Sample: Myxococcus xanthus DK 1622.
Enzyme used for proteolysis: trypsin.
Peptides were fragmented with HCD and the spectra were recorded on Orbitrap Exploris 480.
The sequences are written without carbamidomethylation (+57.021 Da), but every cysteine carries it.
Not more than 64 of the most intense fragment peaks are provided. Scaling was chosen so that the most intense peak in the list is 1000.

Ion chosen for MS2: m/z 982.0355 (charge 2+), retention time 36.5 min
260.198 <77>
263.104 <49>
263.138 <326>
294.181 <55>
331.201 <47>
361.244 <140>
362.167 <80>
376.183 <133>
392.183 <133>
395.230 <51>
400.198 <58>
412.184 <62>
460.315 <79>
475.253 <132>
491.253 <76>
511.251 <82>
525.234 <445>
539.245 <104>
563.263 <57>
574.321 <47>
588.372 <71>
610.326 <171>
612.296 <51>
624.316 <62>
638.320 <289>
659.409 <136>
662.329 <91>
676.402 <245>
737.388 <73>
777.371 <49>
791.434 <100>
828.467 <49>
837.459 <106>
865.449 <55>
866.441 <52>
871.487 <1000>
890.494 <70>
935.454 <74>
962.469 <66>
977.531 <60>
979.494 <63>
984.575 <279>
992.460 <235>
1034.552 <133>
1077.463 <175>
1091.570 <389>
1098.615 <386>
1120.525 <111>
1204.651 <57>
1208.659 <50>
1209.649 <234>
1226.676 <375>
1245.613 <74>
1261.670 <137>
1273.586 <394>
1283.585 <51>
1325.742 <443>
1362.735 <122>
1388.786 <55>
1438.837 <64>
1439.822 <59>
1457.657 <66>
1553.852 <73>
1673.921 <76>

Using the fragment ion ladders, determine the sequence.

With m/z 982.0355 and charge 2+, the precursor has a neutral mass of 1962.056 Da.

Reading from the C-terminal end, the y series starts at water plus a proton (19.018):
y2 260.198: +241.180 = possibly K + L/I
y3 361.244: +101.046 = T
y4 460.315: +99.071 = V
y5 588.372: +128.057 = Q
y6 659.409: +71.037 = A
y8 871.487: +212.078 = possibly D + P
y9 984.575: +113.088 = L/I
y10 1098.615: +114.040 = N
y11 1226.676: +128.061 = Q
y12 1325.742: +99.066 = V
y13 1438.837: +113.095 = L/I
y14 1553.852: +115.015 = D
MH+ exceeds the last y ion by 409.21, corresponding to a stretch that the mass alone does not identify

From the N-terminus, the b series, with one proton (1.007) as its origin:
b2 263.138: +262.131 = possibly V + Y
b4 525.234: +262.096 = possibly D + F, or M + M
b5 638.320: +113.086 = L/I
b6 737.388: +99.068 = V
b7 865.449: +128.061 = Q
b8 979.494: +114.045 = N

Across the two ladders, b 263.138 to the complement of y 1553.852: 147.08 = F

These singly charged ions give only part of the sequence: <262.131>FDLVQNL<212.078>AQVT<241.180>. Mass does not tell L from I, so L stands for either.

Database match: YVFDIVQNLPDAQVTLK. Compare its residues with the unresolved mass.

262.131 Da is YV, whose residues add up to 262.132.
212.078 Da is PD, whose residues add up to 212.080.
241.180 Da is LK, whose residues add up to 241.179.
Whole peptide: calculated 1962.046 Da, measured 1962.056.

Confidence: fairly high, 90%
Assigned peaks: y8 at 871.487 | b4 at 525.234 | y12 at 1325.742 | y10 at 1098.615 | y11 at 1226.676 | b2 at 263.138 | b5 at 638.320 | y9 at 984.575 | y11-NH3 at 1209.649 | a5 at 610.326 | y3 at 361.244 | y6 at 659.409 | int(VFDI) at 475.253 | int(PDAQV) at 511.251 | y4 at 460.315 | y2 at 260.198 | b6 at 737.388 | y14 at 1553.852 | y5 at 588.372 | b8-NH3 at 962.469 | y13 at 1438.837 | b8 at 979.494 | int(PDAQ) at 412.184 | b7 at 865.449 | int(PDAQVT) at 612.296 | y11-H2O at 1208.659 | int(FD) at 263.104
Likely co-fragmented peptide: YVHYVNNADPVPTLTGLGGSVDPTAFLK, 3+, precursor 982.51. Ions: b3 at 400.198 | b4 at 563.263 | b5 at 662.329 | y6 at 676.402 | y7 at 791.434 | y8 at 890.494 | y9 at 977.531 | y10 at 1034.552 | y11 at 1091.570 | y12 at 1204.651 | y14 at 1362.735 | y17 at 1673.921